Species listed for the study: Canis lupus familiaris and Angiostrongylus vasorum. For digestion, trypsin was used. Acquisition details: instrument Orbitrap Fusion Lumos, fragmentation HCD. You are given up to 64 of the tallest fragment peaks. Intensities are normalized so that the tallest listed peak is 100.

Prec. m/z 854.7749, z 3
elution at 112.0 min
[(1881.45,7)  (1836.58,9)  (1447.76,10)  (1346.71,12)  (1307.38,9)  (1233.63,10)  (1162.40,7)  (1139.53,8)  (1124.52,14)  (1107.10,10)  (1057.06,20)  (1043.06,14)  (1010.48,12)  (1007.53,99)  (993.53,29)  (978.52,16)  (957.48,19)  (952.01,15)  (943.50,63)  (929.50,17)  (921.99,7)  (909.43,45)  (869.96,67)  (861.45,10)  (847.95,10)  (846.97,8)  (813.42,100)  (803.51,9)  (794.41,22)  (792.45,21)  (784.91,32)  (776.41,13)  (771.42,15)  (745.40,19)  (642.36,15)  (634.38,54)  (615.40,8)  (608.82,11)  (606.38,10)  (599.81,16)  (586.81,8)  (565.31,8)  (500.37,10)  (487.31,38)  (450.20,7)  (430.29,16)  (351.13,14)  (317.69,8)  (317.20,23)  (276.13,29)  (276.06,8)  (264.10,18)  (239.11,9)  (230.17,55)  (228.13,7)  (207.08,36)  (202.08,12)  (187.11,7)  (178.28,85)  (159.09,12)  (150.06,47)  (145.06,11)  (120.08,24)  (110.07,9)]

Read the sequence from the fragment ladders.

With m/z 854.7749 and charge 3+, the precursor has a neutral mass of 2561.303 Da.

y ions: C-terminus first, starting mass water plus a proton (19.018):
y1 150.06: +131.04 = M
y2 207.08: +57.02 = G
y3 264.10: +57.02 = G
y4 351.13: +87.03 = S
y5 450.20: +99.07 = V
The last y ion falls 2112.11 short of MH+, which corresponds to a stretch that the mass alone does not identify

Series: b; read from: N-terminus; start: a proton (1.007):
b1 317.20: +316.19 = S with the terminal +229.16
b2 430.29: +113.09 = L/I
b3 487.31: +57.02 = G
b4 634.38: +147.07 = F
b5 794.41: +160.03 = C(+57.02)
b6 909.43: +115.02 = D
b7 1010.48: +101.05 = T
b8 1124.52: +114.04 = N

Across the two ladders, b 1124.52 to the complement of y 450.20: 988.60 = a stretch that the mass alone does not identify

Reading, N- to C-terminus: [+229.1629]-SLGFC[+57.0215]DTN{988.60}VSGGM (unresolved stretches are given as masses). Each L may be isoleucine.

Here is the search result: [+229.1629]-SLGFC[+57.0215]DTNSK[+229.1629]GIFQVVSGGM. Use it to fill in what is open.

The gap of 988.60 is SK[+229.1629]GIFQV, calculated 988.591.
Peptide mass: 2561.302 Da (calculated).

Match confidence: 99%
Labelled peaks: 150.06 [y1 +M], 207.08 [y2 +G], 264.10 [y3 +G], 351.13 [y4 +S], 450.20 [y5 +V], 317.20 [b1 +[+229.1629]-S], 430.29 [b2 +L], 487.31 [b3 +G], 634.38 [b4 +F], 794.41 [b5 +C[+57.0215]], 909.43 [b6 +D], 1010.48 [b7 +T], 1124.52 [b8 +N], 784.91 [b10²⁺ +SK[+229.1629]], 813.42 [b11²⁺ +G], 869.96 [b12²⁺ +I], 943.50 [b13²⁺ +F], 1007.53 [b14²⁺ +Q], 1057.06 [b15²⁺ +V], 861.45 [b12-NH3²⁺], 606.38 [a4], 145.06 [int SG], 187.11 [int VS], 202.08 [int NS], 228.13 [int QV], 276.06 [int C[+57.0215]D], 276.13 [int FQ], 615.40 [int SK[+229.1629]GI], 120.08 [F immonium], 230.17 [cleaved tag]